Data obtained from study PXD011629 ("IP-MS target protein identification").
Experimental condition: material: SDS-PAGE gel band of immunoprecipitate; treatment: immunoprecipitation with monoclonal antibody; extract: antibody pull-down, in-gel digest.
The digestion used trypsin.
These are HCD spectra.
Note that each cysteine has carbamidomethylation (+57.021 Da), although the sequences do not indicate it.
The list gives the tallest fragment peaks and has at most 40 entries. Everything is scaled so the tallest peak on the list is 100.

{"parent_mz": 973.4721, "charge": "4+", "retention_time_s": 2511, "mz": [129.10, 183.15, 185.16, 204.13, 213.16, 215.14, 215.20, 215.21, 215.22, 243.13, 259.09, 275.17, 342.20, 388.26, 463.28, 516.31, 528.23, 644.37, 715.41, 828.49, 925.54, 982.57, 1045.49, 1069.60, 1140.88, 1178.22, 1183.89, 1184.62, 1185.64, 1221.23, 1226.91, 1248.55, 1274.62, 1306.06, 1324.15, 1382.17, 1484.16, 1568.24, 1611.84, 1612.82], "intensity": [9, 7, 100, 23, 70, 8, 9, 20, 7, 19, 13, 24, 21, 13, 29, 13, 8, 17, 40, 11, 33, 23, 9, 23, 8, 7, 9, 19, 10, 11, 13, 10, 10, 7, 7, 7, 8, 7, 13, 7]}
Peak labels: 129.10: y1-H2O; 185.16: a2; 204.13: y2; 213.16: b2; 215.14: LE-CO internal; 243.13: LE internal; 259.09: EE internal; 275.17: y3; 342.20: b3; 388.26: y4; 463.28: y9++; 516.31: y5; 644.37: y6; 715.41: y7; 828.49: y8; 925.54: y9; 982.57: y10; 1069.60: y11; 1140.88: y32+++; 1183.89: y33+++; 1184.62: y12; 1226.91: y34+++; 1274.62: y24++; 1324.15: y25++; 1611.84: y16
Match: VLEESSIENQDVSQERPHSN(deam)GELQDSGPLAQQLAGK (70%)
Measured neutral mass: 3889.859 Da